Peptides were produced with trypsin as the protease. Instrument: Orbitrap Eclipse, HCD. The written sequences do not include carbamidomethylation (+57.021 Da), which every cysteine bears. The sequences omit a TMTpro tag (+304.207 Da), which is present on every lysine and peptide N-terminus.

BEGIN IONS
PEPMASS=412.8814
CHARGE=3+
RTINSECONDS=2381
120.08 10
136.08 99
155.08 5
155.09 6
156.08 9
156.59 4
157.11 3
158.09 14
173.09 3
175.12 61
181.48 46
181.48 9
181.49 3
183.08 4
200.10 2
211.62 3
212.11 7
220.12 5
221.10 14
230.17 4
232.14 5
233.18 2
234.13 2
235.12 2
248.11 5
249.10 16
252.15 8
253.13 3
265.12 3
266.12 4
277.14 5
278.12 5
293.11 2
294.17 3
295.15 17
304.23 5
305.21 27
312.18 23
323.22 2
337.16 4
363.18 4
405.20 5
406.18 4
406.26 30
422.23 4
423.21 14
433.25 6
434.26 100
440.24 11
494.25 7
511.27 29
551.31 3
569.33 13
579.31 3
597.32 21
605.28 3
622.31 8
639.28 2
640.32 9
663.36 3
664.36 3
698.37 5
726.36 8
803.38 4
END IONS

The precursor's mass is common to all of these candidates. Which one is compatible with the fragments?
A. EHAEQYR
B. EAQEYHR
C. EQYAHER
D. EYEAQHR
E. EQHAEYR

D, namely EYEAQHR.

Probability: 0.99
Peak identities:
- b1, 434.26
- immonium Y, 136.08
- y1, 175.12
- a1, 406.26
- y4, 511.27
- tag ion, 305.21
- y2, 312.18
- b2, 597.32
- y2-NH3, 295.15
- y1-NH3, 158.09
- y3-NH3, 423.21
- a2, 569.33
- y3, 440.24
- y5, 640.32
- y5-H2O, 622.31
- b3, 726.36
- y3-NH3++, 212.11
- y4-NH3, 494.25
- a3, 698.37
- y3-H2O, 422.23
- y2++, 156.59
- int. QH, 266.12
- y6, 803.38
- int. AQH, 337.16
- b2-H2O, 579.31
- y1-H2O, 157.11
- y2-H2O, 294.17
- int. YE-CO, 265.12
- int. AQ, 200.10
- int. YE, 293.11